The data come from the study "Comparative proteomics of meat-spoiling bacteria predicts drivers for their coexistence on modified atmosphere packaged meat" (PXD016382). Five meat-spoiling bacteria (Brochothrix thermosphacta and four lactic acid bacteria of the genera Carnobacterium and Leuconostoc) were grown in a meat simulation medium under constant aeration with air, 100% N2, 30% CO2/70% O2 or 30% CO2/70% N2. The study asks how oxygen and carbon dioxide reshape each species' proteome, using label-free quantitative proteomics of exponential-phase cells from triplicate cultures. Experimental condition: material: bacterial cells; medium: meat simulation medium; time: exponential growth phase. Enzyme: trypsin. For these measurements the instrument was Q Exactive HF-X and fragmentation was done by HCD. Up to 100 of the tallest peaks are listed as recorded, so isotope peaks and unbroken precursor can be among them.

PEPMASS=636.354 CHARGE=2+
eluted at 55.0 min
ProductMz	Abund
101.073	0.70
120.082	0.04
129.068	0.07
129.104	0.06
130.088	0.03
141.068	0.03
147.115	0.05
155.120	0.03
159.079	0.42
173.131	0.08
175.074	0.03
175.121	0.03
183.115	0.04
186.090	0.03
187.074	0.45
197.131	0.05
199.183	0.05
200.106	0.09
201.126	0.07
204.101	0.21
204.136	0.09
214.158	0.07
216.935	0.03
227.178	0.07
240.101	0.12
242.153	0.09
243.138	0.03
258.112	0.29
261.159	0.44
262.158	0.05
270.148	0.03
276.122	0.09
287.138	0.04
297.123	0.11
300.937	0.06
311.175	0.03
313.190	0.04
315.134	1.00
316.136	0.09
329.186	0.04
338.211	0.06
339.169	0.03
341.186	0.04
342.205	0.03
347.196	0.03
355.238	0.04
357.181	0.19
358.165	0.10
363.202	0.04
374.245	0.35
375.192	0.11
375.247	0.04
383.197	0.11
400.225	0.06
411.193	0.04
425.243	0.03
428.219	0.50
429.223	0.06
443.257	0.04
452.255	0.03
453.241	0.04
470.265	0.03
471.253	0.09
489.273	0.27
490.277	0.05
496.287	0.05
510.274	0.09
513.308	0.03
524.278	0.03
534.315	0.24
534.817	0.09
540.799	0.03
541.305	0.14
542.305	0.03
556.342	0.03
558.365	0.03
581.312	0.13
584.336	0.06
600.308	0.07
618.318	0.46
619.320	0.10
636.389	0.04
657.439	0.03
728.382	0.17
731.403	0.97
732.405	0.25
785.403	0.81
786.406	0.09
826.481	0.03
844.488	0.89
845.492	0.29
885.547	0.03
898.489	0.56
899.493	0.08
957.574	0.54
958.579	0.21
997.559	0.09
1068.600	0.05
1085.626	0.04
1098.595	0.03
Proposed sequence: DAQLLLEDIGGK
Posterior probability: 99%
Also possible: none found
Chemical formula: C55H94N14O20 | Calculated mass: 1270.6769 Da | Explained intensity: 68% | Bond coverage: 10 of 11 | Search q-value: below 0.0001 | Measured neutral mass: 1270.693 Da | Stretches of unproven order: D1-A2
Peak annotations: y1 +K (147.115), y2 +G (204.136), y3 +G (261.159), y4 +I (374.245), y5 +D (489.273), y6 +E (618.318), y7 +L (731.403), y8 +L (844.488), y9 +L (957.574), y10 +Q (1085.626), b2 +DA (187.074), b3 +Q (315.134), b4 +L (428.219), b5 +L (541.305), y1-H2O (129.104), y1-NH3 (130.088), y6-H2O (600.308), y8-H2O (826.481), y10-NH3 (1068.600), y10-H2O 2+ (534.315), b3-H2O (297.123), b4-NH3 (411.193), b5-NH3 (524.278), a2 (159.079), a3 (287.138), a4 (400.225), a5 (513.308), internal LL-CO (199.183), internal AQ (200.106), internal QL-CO (214.158), internal LL (227.178), internal QL (242.153), internal LE (243.138), internal AQL (313.190), internal QLL (355.238), internal LED (358.165), internal LLED (471.253), imm(Q) (101.073), b3 iso1 (316.136), y4 iso1 (375.247), b4 iso1 (429.223), y5 iso1 (490.277), y10-H2O 2+ iso1 (534.817), b5 iso1 (542.305), y6 iso1 (619.320), y7 iso1 (732.405), y8 iso1 (845.492), y9 iso1 (958.579)